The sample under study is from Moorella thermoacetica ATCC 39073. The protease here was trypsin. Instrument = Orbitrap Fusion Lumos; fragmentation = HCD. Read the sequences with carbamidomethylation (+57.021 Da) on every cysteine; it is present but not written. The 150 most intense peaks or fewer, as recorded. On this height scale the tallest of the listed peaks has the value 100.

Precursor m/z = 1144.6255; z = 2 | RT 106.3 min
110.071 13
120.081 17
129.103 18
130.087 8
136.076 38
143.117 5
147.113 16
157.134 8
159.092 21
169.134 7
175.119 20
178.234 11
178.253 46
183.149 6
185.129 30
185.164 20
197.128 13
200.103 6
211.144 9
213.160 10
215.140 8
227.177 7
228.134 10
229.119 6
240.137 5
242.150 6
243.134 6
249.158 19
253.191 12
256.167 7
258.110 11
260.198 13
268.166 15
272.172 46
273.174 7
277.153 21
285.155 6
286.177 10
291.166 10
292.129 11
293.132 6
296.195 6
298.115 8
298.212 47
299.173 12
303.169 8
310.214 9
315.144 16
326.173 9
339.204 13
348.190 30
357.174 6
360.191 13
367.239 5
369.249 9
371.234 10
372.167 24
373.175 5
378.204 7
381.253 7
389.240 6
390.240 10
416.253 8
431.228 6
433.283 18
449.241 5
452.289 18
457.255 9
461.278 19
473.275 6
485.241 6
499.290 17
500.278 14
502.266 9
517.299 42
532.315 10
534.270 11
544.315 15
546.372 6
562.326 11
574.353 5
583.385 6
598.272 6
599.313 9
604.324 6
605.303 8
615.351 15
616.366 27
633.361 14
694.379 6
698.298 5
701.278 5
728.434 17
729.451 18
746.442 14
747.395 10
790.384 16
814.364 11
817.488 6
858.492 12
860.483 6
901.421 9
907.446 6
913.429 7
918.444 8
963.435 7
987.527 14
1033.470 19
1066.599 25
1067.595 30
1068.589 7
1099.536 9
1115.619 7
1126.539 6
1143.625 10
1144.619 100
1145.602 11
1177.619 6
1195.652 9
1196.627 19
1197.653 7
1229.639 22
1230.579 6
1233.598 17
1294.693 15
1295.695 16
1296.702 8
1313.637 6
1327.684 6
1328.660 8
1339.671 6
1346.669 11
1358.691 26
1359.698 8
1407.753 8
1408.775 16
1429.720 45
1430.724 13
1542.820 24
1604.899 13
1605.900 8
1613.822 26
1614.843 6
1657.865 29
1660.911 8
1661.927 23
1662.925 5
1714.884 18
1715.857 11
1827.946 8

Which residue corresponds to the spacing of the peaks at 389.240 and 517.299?
The gap is 128.059, which matches glutamine (Q), residue mass 128.059.

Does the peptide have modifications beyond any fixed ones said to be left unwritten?
Modifications to report: none.

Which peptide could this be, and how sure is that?
LALYLTALAENQEELVQEIK
Match probability: 99%

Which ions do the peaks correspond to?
[(129.103, "y1-18"), (130.087, "y1-17"), (136.076, "immonium Y"), (147.113, "y1"), (157.134, "a2"), (185.129, "b2"), (256.167, "internal ALA"), (260.198, "y2"), (268.166, "internal LTA-18"), (286.177, "internal LTA"), (298.212, "b3"), (348.190, "internal ALY"), (357.174, "internal VQE"), (360.191, "internal YLT-18"), (371.234, "y3-18"), (378.204, "internal YLT"), (389.240, "y3"), (390.240, "internal LYL"), (433.283, "a4"), (449.241, "internal YLTA"), (461.278, "b4"), (499.290, "y4-18"), (500.278, "y4-17"), (517.299, "y4"), (574.353, "b5"), (616.366, "y5"), (728.434, "b7-18"), (729.451, "y6"), (746.442, "b7"), (858.492, "y7"), (987.527, "y8"), (1144.619, "prec^2+"), (1229.639, "y10"), (1358.691, "y11"), (1359.698, "y11 M+1"), (1429.720, "y12"), (1430.724, "y12 M+1"), (1542.820, "y13"), (1613.822, "y14"), (1714.884, "y15"), (1827.946, "y16")]
Probably mixed in: WQGLFPTILTVDQGQAGWSGK [z=2] - y3 291.166, b2 315.144, b3 372.167, y5 534.270, y6 605.303, y8 790.384, y9 918.444, y10 1033.470, y13 1346.669